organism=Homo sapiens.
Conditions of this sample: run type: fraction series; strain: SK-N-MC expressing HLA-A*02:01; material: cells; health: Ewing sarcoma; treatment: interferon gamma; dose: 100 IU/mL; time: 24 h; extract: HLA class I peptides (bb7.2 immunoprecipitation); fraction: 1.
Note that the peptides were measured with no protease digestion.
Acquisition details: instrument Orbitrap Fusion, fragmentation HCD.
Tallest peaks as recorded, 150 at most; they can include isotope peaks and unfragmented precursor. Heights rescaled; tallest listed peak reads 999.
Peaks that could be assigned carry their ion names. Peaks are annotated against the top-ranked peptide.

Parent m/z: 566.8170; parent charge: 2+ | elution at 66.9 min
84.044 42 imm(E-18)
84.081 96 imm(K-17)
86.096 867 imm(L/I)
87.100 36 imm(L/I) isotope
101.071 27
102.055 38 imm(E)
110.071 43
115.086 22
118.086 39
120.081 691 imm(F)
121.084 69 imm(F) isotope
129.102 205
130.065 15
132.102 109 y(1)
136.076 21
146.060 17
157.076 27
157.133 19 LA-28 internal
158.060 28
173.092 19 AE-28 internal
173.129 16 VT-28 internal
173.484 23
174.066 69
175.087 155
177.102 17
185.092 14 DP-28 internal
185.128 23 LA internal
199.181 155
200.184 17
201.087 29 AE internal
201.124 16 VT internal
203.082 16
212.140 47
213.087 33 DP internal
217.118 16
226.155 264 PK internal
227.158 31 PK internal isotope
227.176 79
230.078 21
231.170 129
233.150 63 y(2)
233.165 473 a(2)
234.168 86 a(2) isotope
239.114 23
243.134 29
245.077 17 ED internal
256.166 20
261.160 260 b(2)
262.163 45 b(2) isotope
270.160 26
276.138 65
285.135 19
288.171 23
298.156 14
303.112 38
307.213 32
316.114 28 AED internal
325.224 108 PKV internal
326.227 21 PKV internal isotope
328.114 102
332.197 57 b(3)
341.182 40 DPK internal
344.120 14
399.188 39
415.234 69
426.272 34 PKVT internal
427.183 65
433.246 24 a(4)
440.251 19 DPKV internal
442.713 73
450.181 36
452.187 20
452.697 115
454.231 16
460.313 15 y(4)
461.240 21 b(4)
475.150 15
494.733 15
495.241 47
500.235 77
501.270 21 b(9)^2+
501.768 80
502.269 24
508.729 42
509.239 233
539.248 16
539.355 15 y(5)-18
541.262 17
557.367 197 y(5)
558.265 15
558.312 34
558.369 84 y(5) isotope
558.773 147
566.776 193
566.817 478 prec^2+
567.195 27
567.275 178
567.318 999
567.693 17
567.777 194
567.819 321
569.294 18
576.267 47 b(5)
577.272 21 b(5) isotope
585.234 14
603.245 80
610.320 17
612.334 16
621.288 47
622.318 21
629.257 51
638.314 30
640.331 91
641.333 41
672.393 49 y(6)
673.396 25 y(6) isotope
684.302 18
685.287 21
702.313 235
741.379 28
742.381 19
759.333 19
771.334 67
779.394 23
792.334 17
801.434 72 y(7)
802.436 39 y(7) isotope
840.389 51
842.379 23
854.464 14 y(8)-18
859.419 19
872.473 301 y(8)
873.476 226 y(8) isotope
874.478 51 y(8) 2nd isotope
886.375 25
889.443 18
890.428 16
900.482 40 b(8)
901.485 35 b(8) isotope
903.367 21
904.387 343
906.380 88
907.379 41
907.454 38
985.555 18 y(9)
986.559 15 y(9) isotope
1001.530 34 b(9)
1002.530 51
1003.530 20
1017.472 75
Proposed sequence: FLAEDPKVTL (confident, 99%)
Mods: none | Error: +1.7 ppm | Matched intensity: 46% | Protein: DNA dC->dU-editing enzyme APOBEC-3G (APOBEC3G, Q9HC16) | Position in protein: 107-116 | Organism: Homo sapiens | Observed mass: 1131.619 Da